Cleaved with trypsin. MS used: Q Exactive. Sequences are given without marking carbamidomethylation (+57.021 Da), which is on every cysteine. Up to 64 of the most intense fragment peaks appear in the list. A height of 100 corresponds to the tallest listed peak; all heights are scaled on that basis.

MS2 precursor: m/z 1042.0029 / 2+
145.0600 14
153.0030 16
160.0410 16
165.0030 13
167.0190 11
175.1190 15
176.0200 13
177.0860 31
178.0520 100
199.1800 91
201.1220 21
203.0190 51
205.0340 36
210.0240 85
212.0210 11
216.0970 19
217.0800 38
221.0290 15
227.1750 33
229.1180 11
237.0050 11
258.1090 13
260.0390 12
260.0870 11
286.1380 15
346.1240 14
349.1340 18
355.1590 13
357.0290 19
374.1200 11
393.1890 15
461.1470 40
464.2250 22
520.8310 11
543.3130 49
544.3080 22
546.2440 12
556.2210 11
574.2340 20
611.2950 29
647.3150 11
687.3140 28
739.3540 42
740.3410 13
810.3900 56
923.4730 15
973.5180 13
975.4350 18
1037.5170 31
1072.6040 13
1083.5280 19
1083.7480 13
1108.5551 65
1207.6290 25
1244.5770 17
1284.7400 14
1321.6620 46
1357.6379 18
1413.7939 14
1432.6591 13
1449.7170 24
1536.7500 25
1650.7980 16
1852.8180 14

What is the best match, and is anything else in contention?
VGEFNSQNVANIAGAFASMR (prob. 99%)

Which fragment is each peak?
{"y(11)": 1108.5551, "y(8)": 810.3900, "y(13)": 1321.6620, "y(7)": 739.3540, "y(10)": 1037.5170, "y(5)": 611.2950, "y(12)": 1207.6290, "y(15)": 1536.7500, "y(14)": 1449.7170, "y(4)": 464.2250, "y(16)": 1650.7980, "y(9)": 923.4730, "y(3)": 393.1890, "b(3)": 286.1380, "y(1)": 175.1190}

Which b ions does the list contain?
b3.

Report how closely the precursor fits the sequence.
The mass error is -1.9 ppm, as the calculated m/z is 1042.0049.

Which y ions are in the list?
y1, y3, y4, y5, y7, y8, y9, y10, y11, y12, y13, y14, y15 and y16.

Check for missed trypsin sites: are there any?
There are none.